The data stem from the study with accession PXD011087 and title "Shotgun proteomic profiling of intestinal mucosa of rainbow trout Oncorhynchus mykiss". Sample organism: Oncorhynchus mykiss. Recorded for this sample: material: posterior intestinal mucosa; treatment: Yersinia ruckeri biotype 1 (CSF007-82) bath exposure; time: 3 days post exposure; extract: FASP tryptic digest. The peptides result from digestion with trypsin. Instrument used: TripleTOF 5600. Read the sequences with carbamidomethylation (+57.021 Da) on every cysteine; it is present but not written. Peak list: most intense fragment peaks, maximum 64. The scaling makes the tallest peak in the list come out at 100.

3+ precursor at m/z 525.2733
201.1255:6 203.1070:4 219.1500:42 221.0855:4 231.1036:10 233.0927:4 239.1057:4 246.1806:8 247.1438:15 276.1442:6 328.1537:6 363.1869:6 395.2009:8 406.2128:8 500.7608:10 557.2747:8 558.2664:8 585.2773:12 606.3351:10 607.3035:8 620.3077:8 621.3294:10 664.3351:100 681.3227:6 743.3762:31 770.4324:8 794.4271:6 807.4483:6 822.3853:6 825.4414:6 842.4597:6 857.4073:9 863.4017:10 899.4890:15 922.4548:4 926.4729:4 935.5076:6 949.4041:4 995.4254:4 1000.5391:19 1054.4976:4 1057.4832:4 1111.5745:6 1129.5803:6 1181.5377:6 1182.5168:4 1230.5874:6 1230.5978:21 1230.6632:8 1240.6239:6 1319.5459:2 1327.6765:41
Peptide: FVPTETGVHTVCVK (confidence 99%)
Theoretical neutral mass: 1572.7970 Da
Error: +0.7 ppm
Matched intensity: 65%
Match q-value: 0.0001
Observed mass: 1572.798 Da
Ions assigned:
201.1255 6 internal TV
203.1070 4 unknown
219.1500 42 a2
221.0855 4 unknown
231.1036 10 unknown
233.0927 4 unknown
239.1057 4 unknown
246.1806 8 y2
247.1438 15 b2
276.1442 6 unknown
328.1537 6 internal PTE
363.1869 6 y6-H2O++
395.2009 8 unknown
406.2128 8 y3
500.7608 10 y9++
557.2747 8 unknown
558.2664 8 unknown
585.2773 12 unknown
606.3351 10 y5
607.3035 8 y11-NH3++
620.3077 8 unknown
621.3294 10 unknown
664.3351 100 y12++
681.3227 6 unknown
743.3762 31 y6
770.4324 8 unknown
794.4271 6 unknown
807.4483 6 unknown
822.3853 6 unknown
825.4414 6 y7-NH3
842.4597 6 y7
857.4073 9 unknown
863.4017 10 unknown
899.4890 15 y8
922.4548 4 unknown
926.4729 4 unknown
935.5076 6 unknown
949.4041 4 unknown
995.4254 4 unknown
1000.5391 19 y9
1054.4976 4 unknown
1057.4832 4 unknown
1111.5745 6 y10-H2O
1129.5803 6 y10
1181.5377 6 unknown
1182.5168 4 unknown
1230.5874 6 unknown
1230.5978 21 y11
1230.6632 8 unknown
1240.6239 6 unknown
1319.5459 2 unknown
1327.6765 41 y12